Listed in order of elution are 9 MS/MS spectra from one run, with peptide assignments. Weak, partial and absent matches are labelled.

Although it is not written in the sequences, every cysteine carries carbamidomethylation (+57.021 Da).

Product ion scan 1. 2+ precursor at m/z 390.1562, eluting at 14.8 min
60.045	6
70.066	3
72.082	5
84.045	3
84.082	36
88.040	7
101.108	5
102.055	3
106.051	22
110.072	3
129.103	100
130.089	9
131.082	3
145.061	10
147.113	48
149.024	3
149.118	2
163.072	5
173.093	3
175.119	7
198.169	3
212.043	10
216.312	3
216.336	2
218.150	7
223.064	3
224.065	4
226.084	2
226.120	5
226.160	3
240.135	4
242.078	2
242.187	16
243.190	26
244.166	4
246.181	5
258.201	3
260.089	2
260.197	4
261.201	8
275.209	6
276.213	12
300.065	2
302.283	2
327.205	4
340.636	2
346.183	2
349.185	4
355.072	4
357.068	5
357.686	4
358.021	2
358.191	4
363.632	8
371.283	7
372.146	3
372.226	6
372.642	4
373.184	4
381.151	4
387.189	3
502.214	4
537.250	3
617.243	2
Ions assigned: nothing assigned
Peptide matches: none found

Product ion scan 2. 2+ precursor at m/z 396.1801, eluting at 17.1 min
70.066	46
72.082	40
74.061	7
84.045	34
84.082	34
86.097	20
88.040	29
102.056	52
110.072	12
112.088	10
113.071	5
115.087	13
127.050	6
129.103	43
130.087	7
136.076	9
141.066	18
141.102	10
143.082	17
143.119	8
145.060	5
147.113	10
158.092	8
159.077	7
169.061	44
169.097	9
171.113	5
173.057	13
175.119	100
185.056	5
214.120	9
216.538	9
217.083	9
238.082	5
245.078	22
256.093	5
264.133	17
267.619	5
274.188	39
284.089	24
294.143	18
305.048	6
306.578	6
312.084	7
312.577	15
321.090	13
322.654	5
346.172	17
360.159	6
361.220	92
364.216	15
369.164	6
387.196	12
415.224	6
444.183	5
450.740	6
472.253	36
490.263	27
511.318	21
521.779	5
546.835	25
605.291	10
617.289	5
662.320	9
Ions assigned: {"y1": 175.119, "y2": 274.188, "y3": 361.220, "y4": 490.263, "y5": 605.291, "y1-NH3": 158.092, "y4-H2O": 472.253, "y5-H2O++": 294.143, "y6-H2O++": 322.654, "b2-H2O": 169.061, "b3-H2O": 284.089, "a1": 102.056, "a2": 159.077, "GD-CO internal": 145.060, "GD internal": 173.057, "ES internal": 217.083, "DE internal": 245.078, "immonium V": 72.082, "immonium E-H2O": 84.045, "immonium D": 88.040, "immonium R-NH3": 112.088}
Peptide matches:
- EGDESVR: very strong
Formula: C30H50N10O15; Mass error: -0.1 ppm; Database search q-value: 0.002; Source protein: NADH:ubiquinone oxidoreductase complex I (Esi_0013_0187, D8LEE1)

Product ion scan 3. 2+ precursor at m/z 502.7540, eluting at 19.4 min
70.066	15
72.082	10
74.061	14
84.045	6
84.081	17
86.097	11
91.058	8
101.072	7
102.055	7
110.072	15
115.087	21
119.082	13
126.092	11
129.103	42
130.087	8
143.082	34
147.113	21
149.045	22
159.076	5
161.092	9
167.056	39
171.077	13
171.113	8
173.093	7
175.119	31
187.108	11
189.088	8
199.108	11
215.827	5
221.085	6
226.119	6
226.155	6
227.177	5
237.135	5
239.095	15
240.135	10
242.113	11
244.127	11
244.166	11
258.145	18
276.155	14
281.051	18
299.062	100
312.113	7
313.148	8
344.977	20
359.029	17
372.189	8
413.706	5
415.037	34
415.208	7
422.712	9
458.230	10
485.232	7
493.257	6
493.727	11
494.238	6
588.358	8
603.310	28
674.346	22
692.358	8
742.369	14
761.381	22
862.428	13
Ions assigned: {"y1": 175.119, "y5": 603.310, "y6": 674.346, "y7": 761.381, "y8": 862.428, "b2": 143.082, "b3": 244.127, "y7-H2O++": 372.189, "y8-H2O++": 422.712, "y9-H2O++": 458.230, "b3-H2O": 226.119, "b4-H2O": 313.148, "b6-H2O": 485.232, "a2": 115.087, "precursor-NH3++": 494.238, "immonium P": 70.066, "immonium T": 74.061, "immonium E-H2O": 84.045, "immonium E": 102.055}
Peptide matches:
- AATSATPTER: strong
Formula: C40H69N13O17; Mass error: +0.0 ppm; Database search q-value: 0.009; Source protein: Uncharacterized protein (Esi_0180_0041, D7FNV0)

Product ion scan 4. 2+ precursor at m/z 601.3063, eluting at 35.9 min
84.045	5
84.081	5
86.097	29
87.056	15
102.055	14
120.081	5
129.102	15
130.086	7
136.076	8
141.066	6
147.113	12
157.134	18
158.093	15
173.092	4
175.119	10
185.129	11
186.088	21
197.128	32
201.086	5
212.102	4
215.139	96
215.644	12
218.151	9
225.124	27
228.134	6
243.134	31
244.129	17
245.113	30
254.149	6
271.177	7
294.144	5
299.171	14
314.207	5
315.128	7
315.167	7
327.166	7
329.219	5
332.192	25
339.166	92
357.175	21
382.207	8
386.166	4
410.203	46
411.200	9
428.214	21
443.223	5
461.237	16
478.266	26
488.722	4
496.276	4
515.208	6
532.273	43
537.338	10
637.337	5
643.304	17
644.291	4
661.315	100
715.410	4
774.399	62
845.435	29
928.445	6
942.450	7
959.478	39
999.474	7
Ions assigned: {"y1": 147.113, "y2": 218.151, "y3": 332.192, "y4": 461.237, "y5": 532.273, "y6": 661.315, "y7": 774.399, "y8": 845.435, "y9": 959.478, "b2": 243.134, "b3": 357.175, "b4": 428.214, "y1-H2O": 129.102, "y1-NH3": 130.086, "y3-NH3": 315.167, "y4-H2O": 443.223, "y6-H2O": 643.304, "y6-NH3": 644.291, "y9-NH3": 942.450, "b2-H2O": 225.124, "b3-H2O": 339.166, "b4-H2O": 410.203, "a1": 102.055, "a2": 215.139, "AI-CO internal": 157.134, "NA-CO internal": 158.093, "EA-CO internal": 173.092, "AI internal": 185.129, "NA internal": 186.088, "EA internal": 201.086, "LN internal": 228.134, "LNA internal": 299.171, "AEN internal": 315.128, "AENA internal": 386.166, "immonium E-H2O": 84.045, "immonium K-NH3": 84.081, "immonium L/I": 86.097, "immonium N": 87.056}
Peptide matches:
- ELNAIEAENAK: very strong
Formula: C50H84N14O20; Mass error: -0.5 ppm; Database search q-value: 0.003; Source protein: Insulysin (Esi_0007_0230, D8LRX2)

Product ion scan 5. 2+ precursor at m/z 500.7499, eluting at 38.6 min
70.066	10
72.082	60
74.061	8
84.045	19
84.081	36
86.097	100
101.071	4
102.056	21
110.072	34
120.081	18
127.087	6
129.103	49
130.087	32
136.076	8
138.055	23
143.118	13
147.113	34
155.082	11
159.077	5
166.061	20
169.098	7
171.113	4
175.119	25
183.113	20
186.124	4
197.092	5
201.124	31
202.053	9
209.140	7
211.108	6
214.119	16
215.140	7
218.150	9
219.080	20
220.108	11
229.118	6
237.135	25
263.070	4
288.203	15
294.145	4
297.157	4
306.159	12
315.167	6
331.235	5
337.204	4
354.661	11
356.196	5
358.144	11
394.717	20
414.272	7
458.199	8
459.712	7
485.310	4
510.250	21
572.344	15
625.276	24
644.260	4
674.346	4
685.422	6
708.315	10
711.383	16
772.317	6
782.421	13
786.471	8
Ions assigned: {"y1": 175.119, "y5": 711.383, "y5++": 356.196, "y6": 782.421, "b2": 219.080, "b2-CH4SO": 155.082, "immonium P": 70.066, "immonium L/I": 86.097, "immonium Y": 136.076}
Peptide matches:
- AM(ox)APLYYR: weak
Probable co-eluting peptide: VNTISAGPLK, 2+, precursor 500.30. Ions: y1 147.113, b2 214.119, b3 315.167, y4 414.272, y5 485.310, y6 572.344, y7 685.422, y8 786.471

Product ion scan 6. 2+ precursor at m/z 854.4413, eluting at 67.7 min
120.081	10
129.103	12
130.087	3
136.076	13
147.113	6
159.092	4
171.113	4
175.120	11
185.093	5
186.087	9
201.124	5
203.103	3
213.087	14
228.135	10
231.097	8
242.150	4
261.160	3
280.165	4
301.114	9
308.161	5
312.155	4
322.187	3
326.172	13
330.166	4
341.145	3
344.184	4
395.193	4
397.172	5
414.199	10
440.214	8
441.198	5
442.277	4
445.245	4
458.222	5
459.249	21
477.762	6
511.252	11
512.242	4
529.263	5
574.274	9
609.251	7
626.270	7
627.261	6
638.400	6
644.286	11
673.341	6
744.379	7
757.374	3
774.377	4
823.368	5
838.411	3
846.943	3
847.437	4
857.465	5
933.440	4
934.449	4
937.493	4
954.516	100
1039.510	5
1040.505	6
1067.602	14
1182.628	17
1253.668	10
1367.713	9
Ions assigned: nothing assigned
Peptide matches: none found

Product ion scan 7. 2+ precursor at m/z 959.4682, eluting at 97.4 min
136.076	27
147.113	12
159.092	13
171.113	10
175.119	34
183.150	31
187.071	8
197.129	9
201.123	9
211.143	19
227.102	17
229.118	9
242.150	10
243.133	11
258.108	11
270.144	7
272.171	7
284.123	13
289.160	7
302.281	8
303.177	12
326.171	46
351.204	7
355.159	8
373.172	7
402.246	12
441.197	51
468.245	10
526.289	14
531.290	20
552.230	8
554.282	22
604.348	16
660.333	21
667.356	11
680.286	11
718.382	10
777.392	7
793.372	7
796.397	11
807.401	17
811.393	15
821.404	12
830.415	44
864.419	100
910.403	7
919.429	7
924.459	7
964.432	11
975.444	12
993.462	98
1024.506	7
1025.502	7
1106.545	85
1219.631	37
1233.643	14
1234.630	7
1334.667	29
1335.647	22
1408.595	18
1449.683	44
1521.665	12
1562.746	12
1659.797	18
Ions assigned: nothing assigned
Peptide matches: not identified
Some peaks fit a peptide that may have been co-isolated: AGEPLDDLLEGFEEVQR, 2+, precursor 958.97. Ions: y1 175.119, b3 258.108, y2 303.177, b4 355.159, y3 402.246, b5 468.245, y4 531.290, y5 660.333, y6 807.401, y7 864.419, y8 993.462, y9 1106.545, y10 1219.631, y11 1334.667, y12 1449.683

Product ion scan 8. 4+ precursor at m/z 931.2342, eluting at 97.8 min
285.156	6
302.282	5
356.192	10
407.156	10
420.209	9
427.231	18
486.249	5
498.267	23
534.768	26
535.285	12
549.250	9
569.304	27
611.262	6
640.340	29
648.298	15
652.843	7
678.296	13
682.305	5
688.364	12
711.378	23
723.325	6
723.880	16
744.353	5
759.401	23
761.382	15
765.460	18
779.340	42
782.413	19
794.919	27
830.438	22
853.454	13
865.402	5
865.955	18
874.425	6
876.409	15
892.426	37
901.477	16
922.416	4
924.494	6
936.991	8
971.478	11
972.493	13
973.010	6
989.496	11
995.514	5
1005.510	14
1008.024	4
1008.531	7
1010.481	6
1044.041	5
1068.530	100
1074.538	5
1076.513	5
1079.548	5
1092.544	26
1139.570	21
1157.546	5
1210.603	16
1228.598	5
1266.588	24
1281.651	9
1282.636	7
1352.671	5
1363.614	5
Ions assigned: nothing assigned
Peptide matches: not identified

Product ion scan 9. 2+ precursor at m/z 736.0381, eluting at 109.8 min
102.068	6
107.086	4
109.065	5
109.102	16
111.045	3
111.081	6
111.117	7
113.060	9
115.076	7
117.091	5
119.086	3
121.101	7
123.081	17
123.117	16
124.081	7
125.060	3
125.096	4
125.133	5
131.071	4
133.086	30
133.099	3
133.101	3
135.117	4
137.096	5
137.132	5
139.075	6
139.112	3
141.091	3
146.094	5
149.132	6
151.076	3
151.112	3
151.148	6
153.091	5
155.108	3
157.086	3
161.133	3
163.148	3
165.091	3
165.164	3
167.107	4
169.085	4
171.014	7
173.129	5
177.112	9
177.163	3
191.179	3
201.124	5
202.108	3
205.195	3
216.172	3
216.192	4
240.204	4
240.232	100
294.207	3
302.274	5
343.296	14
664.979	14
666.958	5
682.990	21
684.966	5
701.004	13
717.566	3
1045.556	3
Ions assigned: nothing assigned
Peptide matches: no peptide assigned

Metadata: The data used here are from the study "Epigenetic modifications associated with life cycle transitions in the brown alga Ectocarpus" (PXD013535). The sample under study is from Ectocarpus siliculosus. Protease used: trypsin. The instrument was Q Exactive HF-X, and the fragmentation method was HCD.